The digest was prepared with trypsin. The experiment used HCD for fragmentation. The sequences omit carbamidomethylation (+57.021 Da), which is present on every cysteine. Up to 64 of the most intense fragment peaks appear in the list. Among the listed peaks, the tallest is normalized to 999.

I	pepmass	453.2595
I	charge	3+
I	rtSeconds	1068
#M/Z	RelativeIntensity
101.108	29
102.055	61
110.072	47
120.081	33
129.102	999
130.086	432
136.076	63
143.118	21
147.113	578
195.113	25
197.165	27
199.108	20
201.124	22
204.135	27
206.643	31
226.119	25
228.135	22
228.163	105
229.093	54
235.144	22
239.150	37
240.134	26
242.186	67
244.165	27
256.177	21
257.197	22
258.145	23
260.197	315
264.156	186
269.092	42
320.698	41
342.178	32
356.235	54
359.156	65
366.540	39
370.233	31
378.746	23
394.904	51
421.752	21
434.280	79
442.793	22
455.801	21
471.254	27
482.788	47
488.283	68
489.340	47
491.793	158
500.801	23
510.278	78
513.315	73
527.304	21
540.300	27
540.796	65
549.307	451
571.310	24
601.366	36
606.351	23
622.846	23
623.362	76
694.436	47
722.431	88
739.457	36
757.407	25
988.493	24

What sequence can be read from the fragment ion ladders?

The precursor's neutral mass is 1356.757 Da, given m/z 453.2595 and charge 3+.

Stepping through the y ions from the C-terminus, beginning from water plus a proton (19.018):
y1 147.113: +128.095 = K
y2 260.197: +113.084 = L/I
y4 488.283: +228.086 = perhaps M + P, or N + N (order unknown)
y5 601.366: +113.083 = L/I
y 988.493: +387.127 = a stretch of undetermined residues
Spacing between the final y ion and MH+: 369.27 = a stretch of undetermined residues

Stepping through the b ions from the N-terminus, beginning from a proton (1.007):
b2 242.186: +241.179 = perhaps K + L/I (order unknown)
b 757.407: +515.221 = a stretch of undetermined residues

From b 242.186, y 988.493 and the neutral mass: 128.09 = K

These singly charged ions give only part of the sequence: [gap 241.179]K[gap 387.127]L[gap 228.086]LK. Leu and Ile weigh the same, so both are written L.

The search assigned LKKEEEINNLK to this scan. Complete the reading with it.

The gap of 241.179 is LK, calculated 241.179.
The gap of 387.127 is EEE, calculated 387.128.
The gap of 228.086 is NN, calculated 228.086.
Peptide mass: 1356.761 Da (calculated).

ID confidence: confident, 99%
Peak identities: imm K = 101.108, imm E = 102.055, y1-H2O = 129.102, y1-NH3 = 130.086, y1 = 147.113, b2 = 242.186, y2 = 260.197, INN internal = 342.178, y4-NH3 = 471.254, y4 = 488.283, y5 = 601.366, y10²⁺ = 622.846, b6 = 757.407, y8 = 988.493